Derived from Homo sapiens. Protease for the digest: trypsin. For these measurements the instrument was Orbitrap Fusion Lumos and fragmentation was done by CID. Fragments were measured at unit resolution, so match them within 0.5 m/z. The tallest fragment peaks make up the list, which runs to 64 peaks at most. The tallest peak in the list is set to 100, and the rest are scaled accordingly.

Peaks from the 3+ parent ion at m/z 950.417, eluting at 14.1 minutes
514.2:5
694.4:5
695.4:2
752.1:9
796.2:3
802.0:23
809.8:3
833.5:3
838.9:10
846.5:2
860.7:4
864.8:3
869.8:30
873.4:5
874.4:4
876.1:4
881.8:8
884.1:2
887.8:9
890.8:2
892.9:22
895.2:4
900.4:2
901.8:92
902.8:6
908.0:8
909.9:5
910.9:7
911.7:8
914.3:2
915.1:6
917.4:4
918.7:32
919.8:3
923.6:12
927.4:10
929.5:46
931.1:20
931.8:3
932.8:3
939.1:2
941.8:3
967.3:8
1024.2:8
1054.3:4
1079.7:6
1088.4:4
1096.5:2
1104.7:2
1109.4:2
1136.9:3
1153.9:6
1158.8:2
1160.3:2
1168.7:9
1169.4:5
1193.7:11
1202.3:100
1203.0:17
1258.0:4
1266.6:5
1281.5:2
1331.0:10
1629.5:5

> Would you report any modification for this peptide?
Yes. Reportable: acetylation on the N-terminus and oxidation on M1.

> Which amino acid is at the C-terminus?
It is arginine (R).

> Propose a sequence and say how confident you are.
{"[Acetyl]-M[Oxidation]EQPMQNGEEDRPLGGGEGHQPAGNR": "confident"}

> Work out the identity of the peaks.
514.2: y5 | 752.1: y15++ | 802.0: y23+++ | 881.8: y25-H2O+++ or y25-NH3+++ | 887.8: y25+++ | 900.4: b7-NH3 | 917.4: b7 | 929.5: y18-H2O++ | 967.3: y19++ | 1024.2: y20++ | 1104.7: b20++ | 1168.7: b21++ | 1202.3: y23++ | 1331.0: y25++